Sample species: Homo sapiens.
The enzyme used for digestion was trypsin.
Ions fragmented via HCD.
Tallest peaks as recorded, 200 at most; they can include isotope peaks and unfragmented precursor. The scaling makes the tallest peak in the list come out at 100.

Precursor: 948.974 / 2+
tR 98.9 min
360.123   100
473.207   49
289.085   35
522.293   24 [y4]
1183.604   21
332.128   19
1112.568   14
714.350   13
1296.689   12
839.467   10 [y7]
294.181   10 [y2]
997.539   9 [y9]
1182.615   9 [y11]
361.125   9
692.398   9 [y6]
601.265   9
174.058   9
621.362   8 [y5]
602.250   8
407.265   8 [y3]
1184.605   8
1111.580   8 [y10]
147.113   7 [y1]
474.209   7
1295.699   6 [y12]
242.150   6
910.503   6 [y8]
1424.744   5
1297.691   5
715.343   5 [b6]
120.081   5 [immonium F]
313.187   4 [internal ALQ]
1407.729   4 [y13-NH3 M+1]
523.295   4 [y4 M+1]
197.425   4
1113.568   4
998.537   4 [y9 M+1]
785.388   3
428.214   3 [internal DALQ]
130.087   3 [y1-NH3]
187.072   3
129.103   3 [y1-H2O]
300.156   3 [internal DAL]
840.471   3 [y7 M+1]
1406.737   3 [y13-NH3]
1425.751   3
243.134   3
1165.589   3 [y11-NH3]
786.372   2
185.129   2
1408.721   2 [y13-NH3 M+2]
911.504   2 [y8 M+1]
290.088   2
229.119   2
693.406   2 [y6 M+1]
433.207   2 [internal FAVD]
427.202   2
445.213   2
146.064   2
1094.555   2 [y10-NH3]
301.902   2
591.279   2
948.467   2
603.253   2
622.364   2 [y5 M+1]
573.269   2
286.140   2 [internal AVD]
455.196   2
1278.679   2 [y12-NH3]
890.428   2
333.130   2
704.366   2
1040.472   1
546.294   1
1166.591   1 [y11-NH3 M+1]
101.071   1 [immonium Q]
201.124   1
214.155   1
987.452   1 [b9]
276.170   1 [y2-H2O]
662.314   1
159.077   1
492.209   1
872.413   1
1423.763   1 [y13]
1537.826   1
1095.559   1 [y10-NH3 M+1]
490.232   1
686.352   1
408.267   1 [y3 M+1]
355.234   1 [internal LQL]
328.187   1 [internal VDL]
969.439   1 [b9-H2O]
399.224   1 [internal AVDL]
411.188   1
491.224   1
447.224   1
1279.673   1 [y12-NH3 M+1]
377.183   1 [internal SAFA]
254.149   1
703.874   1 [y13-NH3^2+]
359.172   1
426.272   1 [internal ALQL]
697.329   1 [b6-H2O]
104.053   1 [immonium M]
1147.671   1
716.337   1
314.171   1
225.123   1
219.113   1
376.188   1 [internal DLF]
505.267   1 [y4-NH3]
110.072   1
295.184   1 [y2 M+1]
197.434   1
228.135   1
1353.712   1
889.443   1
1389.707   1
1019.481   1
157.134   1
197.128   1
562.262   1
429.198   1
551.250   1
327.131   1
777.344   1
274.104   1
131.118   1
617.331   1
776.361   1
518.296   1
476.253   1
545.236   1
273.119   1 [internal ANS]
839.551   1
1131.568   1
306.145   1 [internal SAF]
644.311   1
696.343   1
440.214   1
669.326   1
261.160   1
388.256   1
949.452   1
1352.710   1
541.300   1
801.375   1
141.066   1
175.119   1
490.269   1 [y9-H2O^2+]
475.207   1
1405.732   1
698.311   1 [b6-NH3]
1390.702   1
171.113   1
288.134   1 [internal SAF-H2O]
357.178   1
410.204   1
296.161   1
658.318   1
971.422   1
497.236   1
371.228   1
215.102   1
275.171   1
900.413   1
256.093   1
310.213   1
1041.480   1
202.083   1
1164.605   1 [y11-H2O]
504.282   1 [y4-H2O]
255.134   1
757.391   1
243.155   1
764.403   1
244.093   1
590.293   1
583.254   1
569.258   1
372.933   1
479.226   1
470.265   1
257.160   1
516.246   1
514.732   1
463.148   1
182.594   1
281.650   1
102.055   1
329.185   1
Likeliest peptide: (+43.01)-MDALQLANSAFAVDLFK [0.90]
PTMs: carbamylation on the N-terminus; Formula: C85H133N21O26S; Monoisotopic mass: 1895.9451 Da; From protein: Serpin B5 (SERPINB5, P36952); Protein's organism: Homo sapiens; Precursor neutral mass: 1895.933 Da; Stretches of unproven order: M1-L4